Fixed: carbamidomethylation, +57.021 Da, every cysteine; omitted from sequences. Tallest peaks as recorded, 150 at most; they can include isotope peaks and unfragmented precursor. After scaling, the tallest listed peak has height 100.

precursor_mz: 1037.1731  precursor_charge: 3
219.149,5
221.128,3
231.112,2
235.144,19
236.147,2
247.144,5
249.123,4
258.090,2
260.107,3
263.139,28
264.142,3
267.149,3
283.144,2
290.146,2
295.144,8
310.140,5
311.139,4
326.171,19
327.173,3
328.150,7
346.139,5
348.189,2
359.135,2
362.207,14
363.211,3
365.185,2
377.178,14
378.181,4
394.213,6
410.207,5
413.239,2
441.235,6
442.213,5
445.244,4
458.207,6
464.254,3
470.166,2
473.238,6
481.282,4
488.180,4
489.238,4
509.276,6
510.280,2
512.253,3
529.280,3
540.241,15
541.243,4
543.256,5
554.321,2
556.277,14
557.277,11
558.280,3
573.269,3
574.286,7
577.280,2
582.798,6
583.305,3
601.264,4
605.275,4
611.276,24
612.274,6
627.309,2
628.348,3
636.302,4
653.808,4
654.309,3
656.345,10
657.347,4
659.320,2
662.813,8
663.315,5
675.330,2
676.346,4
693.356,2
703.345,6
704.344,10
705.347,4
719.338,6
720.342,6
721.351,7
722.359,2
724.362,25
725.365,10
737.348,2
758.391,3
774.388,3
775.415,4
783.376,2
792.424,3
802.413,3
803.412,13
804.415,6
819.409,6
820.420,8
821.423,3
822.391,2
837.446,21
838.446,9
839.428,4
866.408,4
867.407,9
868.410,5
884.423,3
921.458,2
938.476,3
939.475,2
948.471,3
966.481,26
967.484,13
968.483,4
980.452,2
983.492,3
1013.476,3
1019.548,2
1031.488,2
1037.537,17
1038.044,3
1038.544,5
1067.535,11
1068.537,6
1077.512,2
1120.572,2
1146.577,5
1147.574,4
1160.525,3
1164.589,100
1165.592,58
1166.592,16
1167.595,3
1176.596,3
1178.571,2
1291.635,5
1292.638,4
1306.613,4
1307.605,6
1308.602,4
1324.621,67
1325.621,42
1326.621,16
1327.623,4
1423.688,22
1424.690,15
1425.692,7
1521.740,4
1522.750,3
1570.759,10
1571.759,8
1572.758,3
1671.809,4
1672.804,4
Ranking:
1. YVVFFFYPLDFTFVCPTEIIAYSDR (secure)
Elemental formula: C153H209N29O39S | Theoretical neutral mass: 3108.4983 Da | Share of listed intensity explained: 80% | Neutral mass: 3108.497 Da | Order not shown by the fragments: Y1-V2, P8-D10, T17-E18, D24-R25
Peak labels: y2 +DR = 290.146, y3 +S = 377.178, y4 +Y = 540.241, y5 +A = 611.276, y6 +I = 724.362, y7 +I = 837.446, y9 +TE = 1067.535, y10 +P = 1164.589, y10²⁺ = 582.798, y11 +C = 1324.621, y11²⁺ = 662.813, y12 +V = 1423.688, y13 +F = 1570.759, y14 +T = 1671.809, b2 +YV = 263.139, b3 +V = 362.207, b4 +F = 509.276, b5 +F = 656.345, b6 +F = 803.412, b7 +Y = 966.481, b10 +PLD = 1291.635, y7-NH3 = 820.420, y10-H2O = 1146.577, y10-NH3²⁺ = 574.286, y11-H2O = 1306.613, y11-H2O²⁺ = 653.808, y12-H2O²⁺ = 703.345, b7-H2O = 948.471, b12-H2O = 1521.740, a2 = 235.144, a4 = 481.282, a5 = 628.348, a6 = 775.415, a7 = 938.476, precursor-NH3³⁺ = 1031.488, internal VF-CO = 219.149, internal FT-CO = 221.128, internal FT-H2O = 231.112, internal VF = 247.144, internal FT = 249.123, internal CP = 258.090, internal VC = 260.107, internal FF-CO = 267.149, internal FY-CO = 283.144, internal FF = 295.144, internal PTE-H2O = 310.140, internal FY = 311.139, internal PLD = 326.171, internal PTE = 328.150, internal TFV = 348.189, internal VFF = 394.213, internal PTEI = 441.235, internal FFF = 442.213, internal FFY = 458.207, internal PLDF = 473.238, internal CPTE = 488.180, internal PTEII = 554.321, internal FFFY = 605.275, internal PLDFTF = 721.351, a2 isotope = 236.147, b2 isotope = 264.142, internal PLD isotope = 327.173, b3 isotope = 363.211, y3 isotope = 378.181, b4 isotope = 510.280, y4 isotope = 541.243, y5 isotope = 612.274, y11-H2O²⁺ isotope = 654.309, b5 isotope = 657.347, y11²⁺ isotope = 663.315, internal PLDFTF isotope = 722.359, y6 isotope = 725.365, b6 isotope = 804.415, y7-NH3 isotope = 821.423, y7 isotope = 838.446, a7 isotope = 939.475, b7 isotope = 967.484, b7 2nd isotope = 968.483, y9 isotope = 1068.537, y10-H2O isotope = 1147.574, y10 isotope = 1165.592, y10 2nd isotope = 1166.592, y10 3rd isotope = 1167.595, b10 isotope = 1292.638, y11-H2O isotope = 1307.605, y11-H2O 2nd isotope = 1308.602, y11 isotope = 1325.621, y11 2nd isotope = 1326.621, y11 3rd isotope = 1327.623, y12 isotope = 1424.690, y12 2nd isotope = 1425.692, b12-H2O isotope = 1522.750, y13 isotope = 1571.759, y13 2nd isotope = 1572.758, y14 isotope = 1672.804

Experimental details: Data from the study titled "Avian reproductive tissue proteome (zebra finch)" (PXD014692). Sample species: Taeniopygia guttata. The sample: run type: fraction series; extract: RIPA buffer protein extract, SDS-PAGE in-gel tryptic digest. The protease here was trypsin. Mass spectrometer: Q Exactive. Fragmentation method: HCD.